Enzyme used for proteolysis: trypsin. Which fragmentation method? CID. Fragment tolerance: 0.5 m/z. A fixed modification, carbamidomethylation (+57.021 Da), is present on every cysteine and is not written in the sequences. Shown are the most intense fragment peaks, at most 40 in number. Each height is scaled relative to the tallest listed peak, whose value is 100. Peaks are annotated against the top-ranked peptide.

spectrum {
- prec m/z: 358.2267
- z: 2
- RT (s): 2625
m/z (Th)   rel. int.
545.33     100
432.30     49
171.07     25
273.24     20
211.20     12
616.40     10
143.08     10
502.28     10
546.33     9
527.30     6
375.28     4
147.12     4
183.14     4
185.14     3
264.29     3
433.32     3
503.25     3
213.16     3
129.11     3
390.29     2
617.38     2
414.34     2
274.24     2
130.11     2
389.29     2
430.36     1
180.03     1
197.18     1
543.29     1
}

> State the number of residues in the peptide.
7 residues long.

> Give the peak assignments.
y3 375.28
y4 432.30
y5 545.33
y5++ 273.24
y6 616.40
b2 171.07
y5-H2O 527.30
y5-H2O++ 264.29
a2 143.08
y4 13C 433.32
y5 13C 546.33
y6 13C 617.38

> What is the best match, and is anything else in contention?
VAIGTVR (confidence 95%)

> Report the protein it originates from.
Carbamoyl phosphate synthase small chain (carA, A0A150WSZ8, Bdellovibrio bacteriovorus), residues 231 to 237.

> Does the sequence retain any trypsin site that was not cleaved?
None.